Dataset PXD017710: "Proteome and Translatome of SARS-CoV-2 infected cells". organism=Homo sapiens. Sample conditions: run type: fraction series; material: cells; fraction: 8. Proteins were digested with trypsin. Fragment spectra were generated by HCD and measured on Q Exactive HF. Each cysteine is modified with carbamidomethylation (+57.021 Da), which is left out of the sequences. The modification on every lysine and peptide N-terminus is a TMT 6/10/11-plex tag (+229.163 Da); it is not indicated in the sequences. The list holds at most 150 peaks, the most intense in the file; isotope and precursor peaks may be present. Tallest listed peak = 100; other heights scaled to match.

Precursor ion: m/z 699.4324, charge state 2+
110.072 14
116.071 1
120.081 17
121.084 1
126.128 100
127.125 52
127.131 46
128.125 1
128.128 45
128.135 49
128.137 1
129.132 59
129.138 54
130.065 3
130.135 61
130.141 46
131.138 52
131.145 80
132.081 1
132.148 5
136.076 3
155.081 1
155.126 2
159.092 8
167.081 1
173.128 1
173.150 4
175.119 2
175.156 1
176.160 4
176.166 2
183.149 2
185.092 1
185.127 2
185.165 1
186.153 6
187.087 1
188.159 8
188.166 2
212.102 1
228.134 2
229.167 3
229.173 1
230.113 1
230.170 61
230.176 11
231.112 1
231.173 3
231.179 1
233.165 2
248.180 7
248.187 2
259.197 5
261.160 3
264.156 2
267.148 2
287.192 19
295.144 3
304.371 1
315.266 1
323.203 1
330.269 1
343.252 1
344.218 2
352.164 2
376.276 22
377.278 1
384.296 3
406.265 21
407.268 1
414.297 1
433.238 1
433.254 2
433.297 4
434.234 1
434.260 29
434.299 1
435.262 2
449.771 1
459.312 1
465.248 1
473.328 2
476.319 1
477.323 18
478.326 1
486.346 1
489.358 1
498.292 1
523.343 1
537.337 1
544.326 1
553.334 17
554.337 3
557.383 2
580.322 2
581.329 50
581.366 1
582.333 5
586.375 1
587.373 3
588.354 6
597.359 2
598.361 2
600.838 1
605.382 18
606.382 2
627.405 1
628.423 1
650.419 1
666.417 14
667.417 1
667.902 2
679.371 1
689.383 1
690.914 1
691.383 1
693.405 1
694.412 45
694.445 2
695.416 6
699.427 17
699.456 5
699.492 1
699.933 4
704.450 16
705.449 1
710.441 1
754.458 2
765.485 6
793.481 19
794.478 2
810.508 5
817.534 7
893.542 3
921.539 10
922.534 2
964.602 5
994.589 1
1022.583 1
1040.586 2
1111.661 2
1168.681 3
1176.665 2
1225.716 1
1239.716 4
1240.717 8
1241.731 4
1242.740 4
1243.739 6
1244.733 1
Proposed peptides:
1) GFFLVQTK	99%
PTMs: only the fixed ones; Molecular formula: C62[13C]8H110N12[15N]2O15; Monoisotopic mass: 1396.8484 Da; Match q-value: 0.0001; Protein match: Protein XRP2 (RP2, O75695); Position in protein: 261-268; Taxon: Homo sapiens; Neutral mass: 1396.850 Da; Order taken from the database: none
Labelled peaks: 126.13 tag reporter; 131.15 tag reporter; 130.14 tag reporter; 230.17 cleaved tag; 129.13 tag reporter; 129.14 tag reporter; 131.14 tag reporter; 127.13 tag reporter; 581.33 b3; 128.14 tag reporter; 127.13 tag reporter; 130.14 tag reporter; 694.41 b4; 128.13 tag reporter; 434.26 b2; 376.28 y1; 406.27 a2; 287.19 b1; 793.48 b5; 605.38 y3; 477.32 y2; 120.08 Imm-F; 553.33 a3; 699.43 prec++; 704.45 y4; 666.42 a4; 921.54 b6; 817.53 y5; 695.42 b4 isotope; 588.35 y3-NH3; 765.49 a5; 582.33 b3 isotope; 132.15 tag reporter isotope; 964.60 y6; 259.20 a1; 699.93 prec++ isotope; 261.16 int(FL); 295.14 int(FF); 231.17 cleaved tag isotope; 554.34 a3 isotope; 587.37 y3-H2O; 893.54 a6; 228.13 int(VQ); 233.17 int(FL-CO); 794.48 b5 isotope; 922.53 b6 isotope; 1111.66 y7; 267.15 int(FF-CO); 606.38 y3 isotope; 435.26 b2 isotope; 344.22 y4-NH3++; 212.10 int(QT-H2O); 459.31 y2-H2O; 128.13 tag reporter; 478.33 y2 isotope; 121.08 Imm-F isotope; 377.28 y1 isotope; 690.91 prec-NH3++; 667.42 a4 isotope; 230.11 int(QT); 1022.58 b7; 705.45 y4 isotope; 128.14 tag reporter; 407.27 a2 isotope; 994.59 a7